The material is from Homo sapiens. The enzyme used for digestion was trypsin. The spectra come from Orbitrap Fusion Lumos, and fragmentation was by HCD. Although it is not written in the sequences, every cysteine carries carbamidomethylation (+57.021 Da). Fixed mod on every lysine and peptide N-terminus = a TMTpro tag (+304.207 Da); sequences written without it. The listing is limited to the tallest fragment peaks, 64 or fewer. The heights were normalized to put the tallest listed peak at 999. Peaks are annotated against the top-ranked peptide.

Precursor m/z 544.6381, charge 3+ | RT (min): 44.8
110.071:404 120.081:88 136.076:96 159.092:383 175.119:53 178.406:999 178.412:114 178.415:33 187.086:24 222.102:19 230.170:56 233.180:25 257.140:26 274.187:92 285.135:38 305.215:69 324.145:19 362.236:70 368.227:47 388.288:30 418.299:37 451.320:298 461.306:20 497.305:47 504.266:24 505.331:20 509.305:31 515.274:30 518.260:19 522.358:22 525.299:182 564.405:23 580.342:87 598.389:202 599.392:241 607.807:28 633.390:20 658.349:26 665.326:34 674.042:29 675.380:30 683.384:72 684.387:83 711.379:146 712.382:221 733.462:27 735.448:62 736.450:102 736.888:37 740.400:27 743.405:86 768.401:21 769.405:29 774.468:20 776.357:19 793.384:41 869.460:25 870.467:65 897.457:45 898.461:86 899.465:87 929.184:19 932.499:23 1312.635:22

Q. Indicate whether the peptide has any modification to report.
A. Modifications to report: none.

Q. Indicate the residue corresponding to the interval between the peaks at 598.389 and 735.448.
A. Difference 137.059, in line with histidine (H) (residue mass 137.059).

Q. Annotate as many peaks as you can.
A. 451.32 y1 +K; 598.39 y2 +F; 735.45 y3 +H; 368.23 y3++; 362.24 b1 +G; 525.30 b2 +Y; 711.38 b3 +W; 897.46 b4 +W; 497.31 a2; 683.38 a3; 869.46 a4; 110.07 imm(H); 120.08 imm(F); 136.08 imm(Y); 159.09 imm(W); 305.22 cleaved tag

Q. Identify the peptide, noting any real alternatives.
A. GYWWHFK - 0.95

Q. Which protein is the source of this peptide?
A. Mediator of RNA polymerase II transcription subunit 6 (MED6, O75586), residues 144 to 150.

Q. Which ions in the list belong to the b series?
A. b1, b2, b3 and b4.

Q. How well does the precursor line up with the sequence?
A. m/z (calc) = 544.6375; error = +1.2 ppm.

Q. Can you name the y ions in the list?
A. y1, y2 and y3.